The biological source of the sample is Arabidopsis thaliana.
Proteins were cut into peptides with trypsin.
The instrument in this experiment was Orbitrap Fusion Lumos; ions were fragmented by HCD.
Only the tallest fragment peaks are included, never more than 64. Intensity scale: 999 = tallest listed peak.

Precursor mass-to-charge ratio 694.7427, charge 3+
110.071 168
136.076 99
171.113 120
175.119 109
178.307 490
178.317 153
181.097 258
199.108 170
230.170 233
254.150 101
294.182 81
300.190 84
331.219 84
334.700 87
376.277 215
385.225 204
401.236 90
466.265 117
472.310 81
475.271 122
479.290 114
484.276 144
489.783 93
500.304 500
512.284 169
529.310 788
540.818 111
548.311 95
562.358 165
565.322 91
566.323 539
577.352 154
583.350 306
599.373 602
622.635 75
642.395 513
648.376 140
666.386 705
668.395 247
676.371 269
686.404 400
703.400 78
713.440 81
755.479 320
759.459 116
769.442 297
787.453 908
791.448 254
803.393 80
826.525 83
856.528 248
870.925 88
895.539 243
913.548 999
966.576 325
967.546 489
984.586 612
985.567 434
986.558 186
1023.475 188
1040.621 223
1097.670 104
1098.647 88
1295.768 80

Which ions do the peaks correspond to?
175.119: y1
529.310: y5
642.395: y6
755.479: y7
856.528: y8
913.548: y9
984.586: y10
1097.670: y11
1295.768: y13
401.236: b2
500.304: b3
599.373: b4
686.404: b5
787.453: b6
1098.647: b9
512.284: y5-NH3
895.539: y9-H2O
966.576: y10-H2O
668.395: b5-H2O
769.442: b6-H2O
967.546: b8-H2O
472.310: a3
759.459: a6
171.113: int TP-CO
181.097: int TP-H2O
199.108: int TP
254.150: int PGV
230.170: tag ion

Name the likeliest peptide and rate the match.
[+229.1629]-GNVVSTPTIAGTILPGVTR
Assignment confidence: 99%